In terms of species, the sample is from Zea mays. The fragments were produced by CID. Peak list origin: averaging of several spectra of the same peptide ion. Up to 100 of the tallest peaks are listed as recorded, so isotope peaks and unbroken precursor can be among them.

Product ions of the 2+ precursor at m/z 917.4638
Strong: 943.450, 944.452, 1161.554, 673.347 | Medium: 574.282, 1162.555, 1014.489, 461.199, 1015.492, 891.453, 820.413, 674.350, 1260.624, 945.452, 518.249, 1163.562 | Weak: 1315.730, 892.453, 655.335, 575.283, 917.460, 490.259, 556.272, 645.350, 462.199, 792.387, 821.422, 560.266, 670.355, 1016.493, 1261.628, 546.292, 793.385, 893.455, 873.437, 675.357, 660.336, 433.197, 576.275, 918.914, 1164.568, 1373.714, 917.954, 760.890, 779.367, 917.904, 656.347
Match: SMLELVFAPADEWIGR (prob. 90%)
Modifications: none; Theoretical neutral mass: 1832.9131 Da; Share of listed intensity explained: 87%; Bonds covered: 6 of 15; Species: Zea mays; Order taken from the database: S1-E4, P9-D11, E12-R16
Assignments: 943.45 (y8); 944.45 (y8 isotope); 1161.55 (y10); 673.35 (b6); 574.28 (b5); 1162.56 (y10 isotope); 1014.49 (y9); 461.20 (b4); 1015.49 (y9 isotope); 891.45 (b8); 820.41 (b7); 674.35 (b6 isotope); 1260.62 (y11); 945.45 (y8 2nd isotope); 1163.56 (y10 2nd isotope); 892.45 (b8 isotope); 655.34 (b6-H2O); 575.28 (b5 isotope); 917.46 (precursor^2+); 556.27 (b5-H2O); 645.35 (a6); 462.20 (b4 isotope); 821.42 (b7 isotope); 1016.49 (y9 2nd isotope); 1261.63 (y11 isotope); 546.29 (a5); 893.46 (b8 2nd isotope); 873.44 (b8-H2O); 675.36 (b6 2nd isotope); 660.34 (y5); 1164.57 (y10 3rd isotope); 1373.71 (y12); 917.95 (precursor^2+ isotope); 656.35 (b6-H2O isotope)